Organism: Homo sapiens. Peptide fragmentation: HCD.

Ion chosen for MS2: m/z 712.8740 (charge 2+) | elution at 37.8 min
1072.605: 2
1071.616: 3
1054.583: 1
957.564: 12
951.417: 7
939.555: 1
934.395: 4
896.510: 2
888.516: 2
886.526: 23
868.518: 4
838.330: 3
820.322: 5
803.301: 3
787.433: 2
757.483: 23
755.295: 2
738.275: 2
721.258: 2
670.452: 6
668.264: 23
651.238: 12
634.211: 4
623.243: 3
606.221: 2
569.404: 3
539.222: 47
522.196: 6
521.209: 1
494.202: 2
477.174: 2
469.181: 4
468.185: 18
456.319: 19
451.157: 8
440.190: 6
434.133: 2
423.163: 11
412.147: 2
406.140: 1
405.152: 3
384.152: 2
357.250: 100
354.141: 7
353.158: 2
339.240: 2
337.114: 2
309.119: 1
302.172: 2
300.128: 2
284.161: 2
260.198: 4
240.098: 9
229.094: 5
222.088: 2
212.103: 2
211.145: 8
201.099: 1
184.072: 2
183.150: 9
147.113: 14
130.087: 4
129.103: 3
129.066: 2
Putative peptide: (pyro)-QQNNAESTIVPIK (high, 99%)
Monoisotopic mass: 1423.7307 Da
Error: +1.9 ppm
Share of listed intensity explained: 86%
Bond coverage: 11 of 12
Protein: Low-density lipoprotein receptor class A domain-containing protein 4 (LDLRAD4, O15165)
Taxon: Homo sapiens
Observed mass: 1423.733 Da
Peak annotations: 147.11 -> y1 | 260.20 -> y2 | 357.25 -> y3 | 456.32 -> y4 | 569.40 -> y5 | 670.45 -> y6 | 757.48 -> y7 | 886.53 -> y8 | 957.56 -> y9 | 1071.62 -> y10 | 240.10 -> b2 | 354.14 -> b3 | 468.19 -> b4 | 539.22 -> b5 | 668.26 -> b6 | 755.30 -> b7 | 129.10 -> y1-H2O | 130.09 -> y1-NH3 | 339.24 -> y3-H2O | 868.52 -> y8-H2O | 939.56 -> y9-H2O | 1054.58 -> y10-NH3 | 222.09 -> b2-H2O | 337.11 -> b3-NH3 | 451.16 -> b4-NH3 | 521.21 -> b5-H2O | 522.20 -> b5-NH3 | 651.24 -> b6-NH3 | 738.28 -> b7-NH3 | 838.33 -> b8-H2O | 951.42 -> b9-H2O | 212.10 -> a2 | 440.19 -> a4 | 183.15 -> int PI-CO | 201.10 -> int NN-CO | 211.15 -> int PI | 229.09 -> int NN | 284.16 -> int STI-H2O | 302.17 -> int STI